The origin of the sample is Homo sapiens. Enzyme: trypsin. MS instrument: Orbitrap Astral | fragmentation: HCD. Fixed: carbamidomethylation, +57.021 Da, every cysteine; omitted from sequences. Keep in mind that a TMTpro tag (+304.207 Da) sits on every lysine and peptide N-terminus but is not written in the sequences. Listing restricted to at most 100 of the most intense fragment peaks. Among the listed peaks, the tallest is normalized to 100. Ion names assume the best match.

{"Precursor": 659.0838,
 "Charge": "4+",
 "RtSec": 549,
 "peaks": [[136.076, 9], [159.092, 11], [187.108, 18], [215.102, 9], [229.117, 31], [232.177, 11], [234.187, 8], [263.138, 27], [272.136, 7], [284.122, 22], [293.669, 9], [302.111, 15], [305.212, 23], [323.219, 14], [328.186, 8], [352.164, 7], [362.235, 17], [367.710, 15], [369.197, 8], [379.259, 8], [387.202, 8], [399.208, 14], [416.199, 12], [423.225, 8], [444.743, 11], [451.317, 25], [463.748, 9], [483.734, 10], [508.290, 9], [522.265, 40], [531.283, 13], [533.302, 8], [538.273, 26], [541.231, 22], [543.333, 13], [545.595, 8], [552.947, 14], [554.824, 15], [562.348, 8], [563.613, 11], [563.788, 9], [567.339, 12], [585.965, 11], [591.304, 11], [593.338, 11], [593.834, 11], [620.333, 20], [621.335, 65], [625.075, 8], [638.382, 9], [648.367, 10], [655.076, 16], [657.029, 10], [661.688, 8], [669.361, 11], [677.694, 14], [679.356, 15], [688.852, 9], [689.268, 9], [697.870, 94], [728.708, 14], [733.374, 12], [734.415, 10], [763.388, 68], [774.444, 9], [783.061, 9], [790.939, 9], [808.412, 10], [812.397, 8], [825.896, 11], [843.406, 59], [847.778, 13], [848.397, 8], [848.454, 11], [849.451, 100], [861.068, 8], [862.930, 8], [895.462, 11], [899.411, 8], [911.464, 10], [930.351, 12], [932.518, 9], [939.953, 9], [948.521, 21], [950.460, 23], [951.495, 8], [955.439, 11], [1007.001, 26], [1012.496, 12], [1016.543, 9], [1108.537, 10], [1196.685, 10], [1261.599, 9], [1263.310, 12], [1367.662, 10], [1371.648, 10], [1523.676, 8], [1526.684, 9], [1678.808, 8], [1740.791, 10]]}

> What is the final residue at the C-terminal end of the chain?
Lysine, K.

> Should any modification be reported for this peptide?
No, nothing to report.

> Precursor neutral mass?
2632.306 Da. Working: subtract the proton mass 1.00728 from the m/z, then multiply by 4.

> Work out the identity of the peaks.
849.451 -> b5; 697.870 -> y10^2; 763.388 -> y11^2; 621.335 -> b3; 843.406 -> y12^2; 522.265 -> b2; 1007.001 -> y15^2; 451.317 -> y1; 305.212 -> cleaved tag; 950.460 -> y14^2; 948.521 -> b6; 362.235 -> b1; 554.824 -> y6^2; 669.361 -> y9^2; 955.439 -> b15^2; 593.338 -> a3; 734.415 -> b4; 1108.537 -> b7; 328.186 -> int. VLD

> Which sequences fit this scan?
GCVLDVCMGGGDRDILCK
Probability: 99%

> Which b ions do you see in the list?
b1, b2, b3, b4, b5, b6, b7 and b15.